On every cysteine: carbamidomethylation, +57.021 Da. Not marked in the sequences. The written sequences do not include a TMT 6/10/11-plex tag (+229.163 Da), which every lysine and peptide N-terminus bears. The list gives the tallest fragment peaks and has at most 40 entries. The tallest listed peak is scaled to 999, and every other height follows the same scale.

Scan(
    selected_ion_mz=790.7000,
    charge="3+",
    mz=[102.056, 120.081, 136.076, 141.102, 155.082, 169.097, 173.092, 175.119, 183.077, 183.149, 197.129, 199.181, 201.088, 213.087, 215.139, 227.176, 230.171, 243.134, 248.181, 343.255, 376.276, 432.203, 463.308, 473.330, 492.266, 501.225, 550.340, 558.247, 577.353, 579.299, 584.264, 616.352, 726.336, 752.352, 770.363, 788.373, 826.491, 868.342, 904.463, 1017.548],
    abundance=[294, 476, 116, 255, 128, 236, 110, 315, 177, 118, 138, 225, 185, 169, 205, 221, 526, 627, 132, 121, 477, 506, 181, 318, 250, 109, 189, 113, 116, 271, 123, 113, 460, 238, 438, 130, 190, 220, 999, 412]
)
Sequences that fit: unidentified
Measured neutral mass: 2369.078 Da

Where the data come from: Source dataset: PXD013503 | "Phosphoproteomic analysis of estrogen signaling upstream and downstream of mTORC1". The sample is from Homo sapiens. The sample: strain: MCF-7; material: cells; mixed conditions: estrogen; estrogen plus rapamycin. Acquisition instrument: Q Exactive.